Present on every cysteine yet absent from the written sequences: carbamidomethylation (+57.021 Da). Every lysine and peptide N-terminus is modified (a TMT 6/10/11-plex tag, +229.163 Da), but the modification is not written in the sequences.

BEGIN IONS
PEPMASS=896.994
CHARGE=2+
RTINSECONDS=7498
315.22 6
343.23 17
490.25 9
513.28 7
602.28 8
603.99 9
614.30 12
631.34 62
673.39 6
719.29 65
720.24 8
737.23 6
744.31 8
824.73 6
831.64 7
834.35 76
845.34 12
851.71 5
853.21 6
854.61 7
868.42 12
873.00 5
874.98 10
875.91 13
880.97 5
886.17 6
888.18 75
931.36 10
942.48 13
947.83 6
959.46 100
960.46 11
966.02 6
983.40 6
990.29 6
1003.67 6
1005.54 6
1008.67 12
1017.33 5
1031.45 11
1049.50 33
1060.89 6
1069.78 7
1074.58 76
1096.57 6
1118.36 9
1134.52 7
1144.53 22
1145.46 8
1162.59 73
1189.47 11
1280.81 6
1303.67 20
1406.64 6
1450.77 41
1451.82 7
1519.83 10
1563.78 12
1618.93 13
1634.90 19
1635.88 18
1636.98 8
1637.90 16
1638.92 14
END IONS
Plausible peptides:
  LFNDDNTIPFIVR (99%)
Modified residues: only the fixed ones
Chemical formula: C80[13C]4H130N19[15N]O23
Bonds covered: 11 of 12
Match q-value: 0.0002
Protein: S1 RNA-binding domain-containing protein 1 (Srbd1, Q497V5)
Protein's organism: Mus musculus
Observed mass: 1791.973 Da
Order not fixed by the main ion series: P9-F10
Fragment ions: 315.22 is a(1), 343.23 is b(1), 490.25 is b(2), 614.30 is y(5)-NH3, 631.34 is y(5), 719.29 is b(4), 720.24 is b(4) 13C, 744.31 is y(6), 834.35 is b(5), 845.34 is y(7), 888.18 is prec-H2O²⁺, 931.36 is b(6)-NH3, 942.48 is y(8)-NH3, 959.46 is y(8), 960.46 is y(8) 13C, 1031.45 is b(7)-H2O, 1049.50 is b(7), 1074.58 is y(9), 1134.52 is a(8), 1144.53 is b(8)-H2O, 1145.46 is b(8)-H2O 13C, 1162.59 is b(8), 1189.47 is y(10), 1303.67 is y(11), 1406.64 is b(10), 1450.77 is y(12), 1451.82 is y(12) 13C, 1519.83 is b(11), 1618.93 is b(12)

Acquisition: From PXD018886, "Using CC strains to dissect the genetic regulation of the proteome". The sample originates from Mus musculus. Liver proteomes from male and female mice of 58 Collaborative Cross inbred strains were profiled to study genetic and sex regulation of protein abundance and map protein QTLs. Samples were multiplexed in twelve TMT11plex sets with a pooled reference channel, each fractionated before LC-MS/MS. Sample details: material: liver; strain: Collaborative Cross inbred strains (mixed); mixed: 10 Collaborative Cross mice of both sexes plus pooled reference channel. Digestion of the proteins employed trypsin. The spectra come from Orbitrap Fusion Lumos, and fragmentation was by CID. The fragment scans are low resolution (about ±0.5 m/z).